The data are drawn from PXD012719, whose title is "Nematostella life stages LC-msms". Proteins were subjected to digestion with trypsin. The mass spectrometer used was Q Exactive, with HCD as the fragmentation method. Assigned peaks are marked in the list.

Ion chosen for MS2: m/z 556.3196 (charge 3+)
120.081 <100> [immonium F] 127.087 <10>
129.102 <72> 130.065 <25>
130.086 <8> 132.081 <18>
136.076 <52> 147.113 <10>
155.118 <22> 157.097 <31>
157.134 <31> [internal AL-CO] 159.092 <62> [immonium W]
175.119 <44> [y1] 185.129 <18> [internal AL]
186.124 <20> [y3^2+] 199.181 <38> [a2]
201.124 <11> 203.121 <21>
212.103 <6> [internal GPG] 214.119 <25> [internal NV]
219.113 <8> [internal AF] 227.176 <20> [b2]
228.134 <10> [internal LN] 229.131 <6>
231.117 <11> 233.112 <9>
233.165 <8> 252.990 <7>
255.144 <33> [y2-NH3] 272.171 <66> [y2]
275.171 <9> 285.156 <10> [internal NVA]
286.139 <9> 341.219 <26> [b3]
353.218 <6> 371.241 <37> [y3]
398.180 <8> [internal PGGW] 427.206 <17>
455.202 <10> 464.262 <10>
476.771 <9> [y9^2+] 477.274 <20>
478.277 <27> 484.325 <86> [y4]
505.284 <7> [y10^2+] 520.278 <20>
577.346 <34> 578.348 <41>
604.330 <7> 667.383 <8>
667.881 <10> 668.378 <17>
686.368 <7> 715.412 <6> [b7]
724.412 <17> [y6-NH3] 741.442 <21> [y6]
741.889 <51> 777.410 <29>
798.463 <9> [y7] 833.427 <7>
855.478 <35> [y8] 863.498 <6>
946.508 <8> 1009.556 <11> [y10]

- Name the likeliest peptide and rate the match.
  #1 ILNVAFGPGGWALVPR | 0.99

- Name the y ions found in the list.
  y1, y2, y3, y4, y6, y7, y8, y9 and y10.

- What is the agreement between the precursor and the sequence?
  The calculated m/z is 556.3191, so the error is +0.9 ppm.

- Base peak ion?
  The peak at m/z 120.081 belongs to immonium F, i.e. the immonium ion of phenylalanine.

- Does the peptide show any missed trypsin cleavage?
  Count: 0.